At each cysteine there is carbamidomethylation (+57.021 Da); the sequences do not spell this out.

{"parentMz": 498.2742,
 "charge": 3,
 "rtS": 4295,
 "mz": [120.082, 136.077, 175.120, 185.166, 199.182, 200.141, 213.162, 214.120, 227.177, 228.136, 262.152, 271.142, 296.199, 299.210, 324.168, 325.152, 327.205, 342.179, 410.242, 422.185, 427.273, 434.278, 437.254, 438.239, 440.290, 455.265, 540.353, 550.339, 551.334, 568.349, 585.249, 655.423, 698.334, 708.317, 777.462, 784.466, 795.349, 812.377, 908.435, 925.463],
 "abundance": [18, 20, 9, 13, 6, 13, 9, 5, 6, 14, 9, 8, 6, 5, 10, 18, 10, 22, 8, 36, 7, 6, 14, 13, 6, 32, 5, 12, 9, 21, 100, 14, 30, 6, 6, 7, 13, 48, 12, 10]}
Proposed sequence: QAAAIILNIYCSR
How sure: 99%
Calculated monoisotopic mass: 1491.7868 Da
Matched intensity: 81%
Protein: Stalled ribosome sensor GCN1 (GCN1, Q92616)
Protein positions: 2169-2181
Taxon: Homo sapiens
Measured neutral mass: 1491.801 Da
Annotated peaks: immonium Y at 136.077, y1 at 175.120, internal II-CO at 199.182, internal LN-CO at 200.141, internal AAA at 214.120, internal II at 227.177, internal LN at 228.136, y2 at 262.152, b3 at 271.142, b4-H2O at 324.168, b4-NH3 at 325.152, internal AAAI at 327.205, b4 at 342.179, y3 at 422.185, b5-H2O at 437.254, b5-NH3 at 438.239, b5 at 455.265, a6 at 540.353, b6-H2O at 550.339, b6 at 568.349, y4 at 585.249, y5 at 698.334, b8-H2O at 777.462, y6-NH3 at 795.349, y6 at 812.377, y7-NH3 at 908.435, y7 at 925.463

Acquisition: Organism of origin: Homo sapiens. Digest: trypsin. Spectra were acquired by HCD fragmentation.